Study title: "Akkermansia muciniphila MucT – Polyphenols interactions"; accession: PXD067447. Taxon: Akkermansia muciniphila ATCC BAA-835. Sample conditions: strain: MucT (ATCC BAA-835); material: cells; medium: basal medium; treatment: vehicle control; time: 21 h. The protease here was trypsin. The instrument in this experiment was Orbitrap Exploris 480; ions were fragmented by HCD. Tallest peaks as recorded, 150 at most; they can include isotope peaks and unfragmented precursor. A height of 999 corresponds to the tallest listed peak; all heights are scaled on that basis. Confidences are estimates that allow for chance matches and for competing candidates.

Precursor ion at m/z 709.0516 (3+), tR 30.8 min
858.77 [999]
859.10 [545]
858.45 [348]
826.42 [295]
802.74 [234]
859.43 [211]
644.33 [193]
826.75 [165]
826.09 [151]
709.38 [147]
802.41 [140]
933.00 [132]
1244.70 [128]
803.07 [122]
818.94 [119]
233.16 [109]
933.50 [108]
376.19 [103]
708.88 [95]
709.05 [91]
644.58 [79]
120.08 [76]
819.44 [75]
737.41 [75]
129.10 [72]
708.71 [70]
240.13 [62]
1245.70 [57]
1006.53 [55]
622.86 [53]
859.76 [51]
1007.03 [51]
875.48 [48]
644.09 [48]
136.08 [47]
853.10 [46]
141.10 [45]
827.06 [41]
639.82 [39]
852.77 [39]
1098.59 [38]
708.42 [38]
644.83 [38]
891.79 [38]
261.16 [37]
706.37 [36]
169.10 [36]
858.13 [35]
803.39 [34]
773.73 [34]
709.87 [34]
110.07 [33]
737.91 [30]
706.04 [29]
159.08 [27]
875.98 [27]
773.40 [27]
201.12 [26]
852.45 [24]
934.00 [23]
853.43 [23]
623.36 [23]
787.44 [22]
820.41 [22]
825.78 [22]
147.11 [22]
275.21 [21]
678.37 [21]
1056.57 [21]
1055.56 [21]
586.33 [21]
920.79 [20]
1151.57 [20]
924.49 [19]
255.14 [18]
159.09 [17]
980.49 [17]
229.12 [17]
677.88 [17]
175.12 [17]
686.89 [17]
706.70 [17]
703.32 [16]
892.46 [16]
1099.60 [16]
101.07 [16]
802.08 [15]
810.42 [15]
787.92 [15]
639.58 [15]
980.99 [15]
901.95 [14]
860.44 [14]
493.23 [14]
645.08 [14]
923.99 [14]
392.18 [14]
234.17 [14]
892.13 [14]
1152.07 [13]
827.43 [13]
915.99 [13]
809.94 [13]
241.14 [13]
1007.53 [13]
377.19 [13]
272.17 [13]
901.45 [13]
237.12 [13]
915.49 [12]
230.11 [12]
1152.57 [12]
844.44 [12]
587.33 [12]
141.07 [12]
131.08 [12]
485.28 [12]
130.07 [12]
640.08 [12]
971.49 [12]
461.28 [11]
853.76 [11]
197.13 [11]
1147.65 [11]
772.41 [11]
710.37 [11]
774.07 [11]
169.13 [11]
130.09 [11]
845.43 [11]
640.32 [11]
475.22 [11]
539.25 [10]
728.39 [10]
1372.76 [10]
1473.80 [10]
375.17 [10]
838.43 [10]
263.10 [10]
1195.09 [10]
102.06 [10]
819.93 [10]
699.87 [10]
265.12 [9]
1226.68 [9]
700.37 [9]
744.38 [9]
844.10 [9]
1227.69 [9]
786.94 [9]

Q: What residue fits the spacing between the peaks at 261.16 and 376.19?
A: The distance between the peaks is 115.03, which fits the residue mass of aspartate (D), 115.03.

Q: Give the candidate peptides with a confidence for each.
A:
  IFDIYTQPMELRETIKK	0.99

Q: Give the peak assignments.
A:
101.07 → imm Q
102.06 → imm E
120.08 → imm F
129.10 → y1-H2O+
130.09 → y1-NH3+
136.08 → imm Y
147.11 → y1+
233.16 → a2+
234.17 → a2+ isotope
261.16 → b2+
275.21 → y2+
376.19 → b3+
377.19 → b3+ isotope
392.18 → internal DIY
493.23 → internal DIYT
539.25 → internal FDIY
622.86 → y10++
623.36 → y10++ isotope
677.88 → y11-H2O++
678.37 → y11-NH3++
686.89 → y11++
709.05 → parent+++
737.41 → y12++
737.91 → y12++ isotope
809.94 → y13-H2O++
818.94 → y13++
819.44 → y13++ isotope
875.48 → y14++
875.98 → y14++ isotope
923.99 → y15-H2O++
924.49 → y15-H2O++ isotope
933.00 → y15++
933.50 → y15++ isotope
934.00 → y15++ 2nd isotope
1006.53 → y16++
1007.03 → y16++ isotope
1007.53 → y16++ 2nd isotope
1147.65 → y9+
1226.68 → y10-H2O+
1227.69 → y10-H2O+ isotope
1244.70 → y10+
1245.70 → y10+ isotope
1372.76 → y11+
1473.80 → y12+
Apparently also in the isolation window: ASVPASSDREGAEFTRLPVSWTVNPR, 4+, precursor 708.11. Ions: b2+ 159.08, y1+ 175.12, y2+ 272.17, y4+ 485.28, y5+ 586.33, y6+ 772.41, y9+ 1055.56